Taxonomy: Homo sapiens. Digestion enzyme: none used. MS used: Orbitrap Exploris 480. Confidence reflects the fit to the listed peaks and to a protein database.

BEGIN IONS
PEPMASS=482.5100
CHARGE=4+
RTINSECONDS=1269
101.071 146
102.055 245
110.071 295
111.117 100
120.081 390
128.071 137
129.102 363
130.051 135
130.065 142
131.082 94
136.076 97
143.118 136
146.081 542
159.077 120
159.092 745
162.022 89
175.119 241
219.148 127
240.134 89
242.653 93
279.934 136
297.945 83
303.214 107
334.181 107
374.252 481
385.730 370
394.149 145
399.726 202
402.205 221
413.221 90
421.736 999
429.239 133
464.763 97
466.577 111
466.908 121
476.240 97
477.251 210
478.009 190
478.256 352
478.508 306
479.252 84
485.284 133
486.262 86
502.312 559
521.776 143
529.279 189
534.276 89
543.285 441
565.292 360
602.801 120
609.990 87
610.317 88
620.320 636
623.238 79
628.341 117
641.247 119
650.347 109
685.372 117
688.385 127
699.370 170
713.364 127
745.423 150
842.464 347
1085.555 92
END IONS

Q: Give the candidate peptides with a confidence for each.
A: VDREKGLSAEPGWQAKR
Probability: 0.99

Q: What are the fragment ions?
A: 421.736: y7^2+ | 159.092: W immonium | 620.320: b12^2+ | 502.312: y4 | 374.252: y3 | 543.285: b10^2+ | 565.292: y10^2+ | 478.256: p-NH3^4+ | 842.464: y7 | 478.508: p-NH3^4+ M+1 | 102.055: E immonium | 175.119: y1 | 477.251: y8-H2O^2+ | 399.726: b7^2+ | 478.009: p-H2O^4+ | 745.423: y6 | 101.071: Q immonium | 521.776: y9^2+ | 485.284: y4-NH3 | 713.364: b13^2+ | 688.385: y5 | 159.077: internal SA | 685.372: b6 | 628.341: b5 | 650.347: y12^2+ | 303.214: y2 | 334.181: b6-H2O^2+ | 131.082: internal SA-CO | 1085.555: b10 | 413.221: y7-NH3^2+ | 534.276: b10-H2O^2+ | 609.990: y16^3+ | 486.262: y8^2+